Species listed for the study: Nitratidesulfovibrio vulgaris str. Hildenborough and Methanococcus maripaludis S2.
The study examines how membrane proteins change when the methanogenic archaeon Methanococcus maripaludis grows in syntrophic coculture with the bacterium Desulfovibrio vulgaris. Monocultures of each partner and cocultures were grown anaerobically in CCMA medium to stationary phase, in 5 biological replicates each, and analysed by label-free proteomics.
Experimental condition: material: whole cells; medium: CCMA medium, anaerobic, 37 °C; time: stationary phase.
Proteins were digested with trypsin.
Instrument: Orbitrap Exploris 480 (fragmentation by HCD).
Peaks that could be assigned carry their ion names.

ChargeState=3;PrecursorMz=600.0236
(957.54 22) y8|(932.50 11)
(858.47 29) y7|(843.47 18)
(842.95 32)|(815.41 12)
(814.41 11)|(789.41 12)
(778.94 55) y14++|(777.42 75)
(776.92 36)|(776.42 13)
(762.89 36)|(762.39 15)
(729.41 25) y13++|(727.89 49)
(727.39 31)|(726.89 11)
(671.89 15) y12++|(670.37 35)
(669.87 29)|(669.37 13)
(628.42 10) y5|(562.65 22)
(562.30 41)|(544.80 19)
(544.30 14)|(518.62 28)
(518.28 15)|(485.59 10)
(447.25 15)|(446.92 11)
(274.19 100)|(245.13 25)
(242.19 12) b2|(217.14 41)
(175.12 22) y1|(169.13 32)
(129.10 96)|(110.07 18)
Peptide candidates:
- IKVDGLSKVDDLNLIR, probability 90%
Molecular formula: C79H140N22O25
Calculated monoisotopic mass: 1797.0360 Da
Precursor mass error: +7.2 ppm
Matched intensity: 17%
Protein's organism: Methanococcus maripaludis
Order taken from the database: I1-K2, G5-K8, L12-I15